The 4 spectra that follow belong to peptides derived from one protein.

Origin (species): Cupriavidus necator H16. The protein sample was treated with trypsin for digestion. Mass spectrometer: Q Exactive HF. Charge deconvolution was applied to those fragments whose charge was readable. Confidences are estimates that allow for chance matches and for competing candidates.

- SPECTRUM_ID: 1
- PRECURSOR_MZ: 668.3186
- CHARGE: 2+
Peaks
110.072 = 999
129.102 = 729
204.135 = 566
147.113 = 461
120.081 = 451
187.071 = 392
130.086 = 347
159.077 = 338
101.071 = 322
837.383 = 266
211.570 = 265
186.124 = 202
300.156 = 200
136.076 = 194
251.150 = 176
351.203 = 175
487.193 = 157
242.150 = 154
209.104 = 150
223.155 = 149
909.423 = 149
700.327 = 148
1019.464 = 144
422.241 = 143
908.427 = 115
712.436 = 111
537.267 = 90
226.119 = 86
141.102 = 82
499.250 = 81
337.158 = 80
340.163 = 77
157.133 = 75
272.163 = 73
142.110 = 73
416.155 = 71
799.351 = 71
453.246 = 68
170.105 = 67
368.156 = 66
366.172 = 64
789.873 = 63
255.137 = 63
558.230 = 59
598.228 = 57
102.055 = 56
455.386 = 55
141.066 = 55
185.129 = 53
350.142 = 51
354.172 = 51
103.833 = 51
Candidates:
#1 DAIQAHYDAFGK, 99%
Identified fragments: y1 (147.113) | y2 (204.135) | y3 (351.203) | y4 (422.241) | y5 (537.267) | y6 (700.327) | y7 (837.383) | y8 (908.427) | b2 (187.071) | b3 (300.156) | b5 (499.250) | y1-H2O (129.102) | y1-NH3 (130.086) | y2-H2O (186.124) | y9-NH3 (1019.464) | a2 (159.077) | a3 (272.163) | int AI-CO (157.133) | int AI (185.129) | int AH (209.104) | int IQ (242.150) | int HYD (416.155) | int AHYD (487.193) | imm Q (101.071) | imm H (110.072) | imm F (120.081) | imm Y (136.076)

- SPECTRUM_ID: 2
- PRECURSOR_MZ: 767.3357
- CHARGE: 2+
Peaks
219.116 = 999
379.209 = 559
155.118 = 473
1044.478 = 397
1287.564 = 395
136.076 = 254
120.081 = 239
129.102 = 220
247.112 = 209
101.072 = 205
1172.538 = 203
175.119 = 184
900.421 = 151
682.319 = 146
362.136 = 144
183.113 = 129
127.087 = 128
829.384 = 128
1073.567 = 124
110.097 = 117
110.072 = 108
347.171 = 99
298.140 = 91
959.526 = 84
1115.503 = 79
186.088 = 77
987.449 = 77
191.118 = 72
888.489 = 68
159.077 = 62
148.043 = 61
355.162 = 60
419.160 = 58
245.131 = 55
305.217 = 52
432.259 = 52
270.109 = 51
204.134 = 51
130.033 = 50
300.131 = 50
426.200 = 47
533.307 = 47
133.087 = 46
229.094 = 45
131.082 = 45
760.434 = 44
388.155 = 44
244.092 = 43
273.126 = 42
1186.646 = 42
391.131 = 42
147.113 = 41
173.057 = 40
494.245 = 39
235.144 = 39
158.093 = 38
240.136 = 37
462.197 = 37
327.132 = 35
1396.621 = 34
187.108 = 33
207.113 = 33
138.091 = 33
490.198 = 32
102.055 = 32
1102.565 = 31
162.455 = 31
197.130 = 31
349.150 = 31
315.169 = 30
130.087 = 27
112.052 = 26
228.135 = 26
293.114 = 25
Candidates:
#1 M(ox)VDGAGSAFSTDGFR, 99%
Identified fragments: y1 (175.119) | y3 (379.209) | y6 (682.319) | y7 (829.384) | y8 (900.421) | y9 (987.449) | y10 (1044.478) | y11 (1115.503) | y12 (1172.538) | y13 (1287.564) | b2 (247.112) | b3 (362.136) | b4 (419.160) | b5 (490.198) | y1-NH3 (158.093) | b2-CH4SO (183.113) | b3-CH4SO (298.140) | b4-CH4SO (355.162) | b5-CH4SO (426.200) | a2 (219.116) | int SA-CO (131.082) | int SA (159.077) | int DG (173.057) | int GAG (186.088) | int DGA (244.092) | imm F (120.081)

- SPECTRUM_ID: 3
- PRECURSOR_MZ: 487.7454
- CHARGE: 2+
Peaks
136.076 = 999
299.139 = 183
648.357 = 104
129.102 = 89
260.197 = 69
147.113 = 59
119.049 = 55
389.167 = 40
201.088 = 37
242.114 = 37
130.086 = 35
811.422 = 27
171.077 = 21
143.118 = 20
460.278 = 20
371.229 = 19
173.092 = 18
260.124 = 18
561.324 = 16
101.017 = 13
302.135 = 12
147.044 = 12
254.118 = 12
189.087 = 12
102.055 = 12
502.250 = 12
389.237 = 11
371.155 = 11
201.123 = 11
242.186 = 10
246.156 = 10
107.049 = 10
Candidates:
#1 YYSTAELK, 99%
Identified fragments: y1 (147.113) | y2 (260.197) | y3 (389.237) | y4 (460.278) | y5 (561.324) | y6 (648.357) | y7 (811.422) | y1-H2O (129.102) | y1-NH3 (130.086) | y2-H2O (242.186) | y3-H2O (371.229) | a2 (299.139) | int ST-H2O (171.077) | int TA (173.092) | int ST (189.087) | int AE (201.088) | int STA-H2O (242.114) | int STA (260.124) | int TAE (302.135) | int STAE (389.167) | imm E (102.055) | imm Y (136.076)

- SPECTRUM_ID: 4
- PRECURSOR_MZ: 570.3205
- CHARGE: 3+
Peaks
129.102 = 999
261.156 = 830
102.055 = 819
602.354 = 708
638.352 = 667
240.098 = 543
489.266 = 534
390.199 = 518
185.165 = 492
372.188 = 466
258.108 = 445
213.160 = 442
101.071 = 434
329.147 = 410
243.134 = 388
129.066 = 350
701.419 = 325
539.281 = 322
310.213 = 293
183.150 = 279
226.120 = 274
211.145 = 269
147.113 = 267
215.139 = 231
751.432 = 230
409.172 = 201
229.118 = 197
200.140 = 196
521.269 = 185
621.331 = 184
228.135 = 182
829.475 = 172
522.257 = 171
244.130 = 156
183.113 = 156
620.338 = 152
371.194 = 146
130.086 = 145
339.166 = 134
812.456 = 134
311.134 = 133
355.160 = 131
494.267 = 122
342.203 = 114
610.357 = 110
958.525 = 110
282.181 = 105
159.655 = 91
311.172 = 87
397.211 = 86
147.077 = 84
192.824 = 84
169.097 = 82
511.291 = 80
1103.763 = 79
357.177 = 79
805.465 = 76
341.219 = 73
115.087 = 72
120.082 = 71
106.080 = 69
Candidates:
#1 QEAPLVLEQVLVENK, 99%
Identified fragments: y1 (147.113) | y2 (261.156) | y3 (390.199) | y4 (489.266) | y5 (602.354) | y6 (701.419) | y7 (829.475) | y8 (958.525) | b2 (258.108) | b3 (329.147) | b5 (539.281) | b6 (638.352) | b7 (751.432) | y1-H2O (129.102) | y1-NH3 (130.086) | y2-NH3 (244.130) | y3-H2O (372.188) | y6-H2O++ (342.203) | y7-NH3 (812.456) | b2-H2O (240.098) | b3-H2O (311.134) | b4-NH3 (409.172) | b5-H2O (521.269) | b5-NH3 (522.257) | b6-H2O (620.338) | b6-NH3 (621.331) | a1 (101.071) | a5 (511.291) | a6 (610.357) | int AP (169.097) | int PL-CO (183.150) | int LV-CO (185.165) | int QV-CO (200.140) | int PL (211.145) | int LV (213.160) | int LE-CO (215.139) | int QV (228.135) | int VE (229.118) | int LE (243.134) | int APL (282.181) | int PLV (310.213) | int EQV-H2O (339.166) | int QVL (341.219) | int EQV (357.177) | int LEQ (371.194) | imm E (102.055)

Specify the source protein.
DUF2059 domain-containing protein (H16_A0790, Q0KDI4).

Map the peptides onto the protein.
QEAPLVLEQVLVENK (61-75), MVDGAGSAFSTDGFR (98-112), DAIQAHYDAFGK (114-125), YYSTAELK (126-133).

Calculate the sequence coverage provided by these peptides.
That is 50 of 187 residues, so 27%.